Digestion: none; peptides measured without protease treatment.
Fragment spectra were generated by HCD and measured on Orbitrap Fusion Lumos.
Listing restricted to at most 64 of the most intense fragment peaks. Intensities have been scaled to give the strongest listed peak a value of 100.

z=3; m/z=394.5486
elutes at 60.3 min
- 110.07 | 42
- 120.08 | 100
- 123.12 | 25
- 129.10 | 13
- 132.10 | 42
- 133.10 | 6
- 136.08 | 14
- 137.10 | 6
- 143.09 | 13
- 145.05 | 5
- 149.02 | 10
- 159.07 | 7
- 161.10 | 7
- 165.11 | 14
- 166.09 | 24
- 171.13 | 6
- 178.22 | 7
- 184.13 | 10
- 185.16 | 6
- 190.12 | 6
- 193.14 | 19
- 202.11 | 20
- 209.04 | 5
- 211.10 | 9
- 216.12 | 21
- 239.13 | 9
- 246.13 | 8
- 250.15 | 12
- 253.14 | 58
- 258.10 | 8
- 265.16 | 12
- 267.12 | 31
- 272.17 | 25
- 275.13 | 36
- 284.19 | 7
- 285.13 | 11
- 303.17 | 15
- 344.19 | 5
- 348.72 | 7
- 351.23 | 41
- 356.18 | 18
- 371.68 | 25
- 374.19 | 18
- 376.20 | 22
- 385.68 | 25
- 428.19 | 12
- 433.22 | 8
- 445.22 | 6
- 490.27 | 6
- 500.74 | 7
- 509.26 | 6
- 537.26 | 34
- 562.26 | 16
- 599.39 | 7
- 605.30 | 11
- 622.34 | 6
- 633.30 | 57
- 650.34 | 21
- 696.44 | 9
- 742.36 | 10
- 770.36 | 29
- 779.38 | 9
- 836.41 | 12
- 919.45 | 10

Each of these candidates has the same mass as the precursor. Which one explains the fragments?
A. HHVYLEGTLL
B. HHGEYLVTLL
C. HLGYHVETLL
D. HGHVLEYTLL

Select A (HHVYLEGTLL).

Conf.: firm, 99%
Peak annotations:
110.07  Imm-H
132.10  y1
136.08  Imm-Y
275.13  b2
356.18  b3-H2O
374.19  b3
509.26  a4
537.26  b4
622.34  a5
650.34  b5
779.38  b6
836.41  b7
919.45  b8-H2O
Likely co-fragmented peptide: RFEEAHFTF, charge 3, m/z 395.19; its peaks: y1 166.09, b3 433.22, b4 562.26, b5 633.30, b6 770.36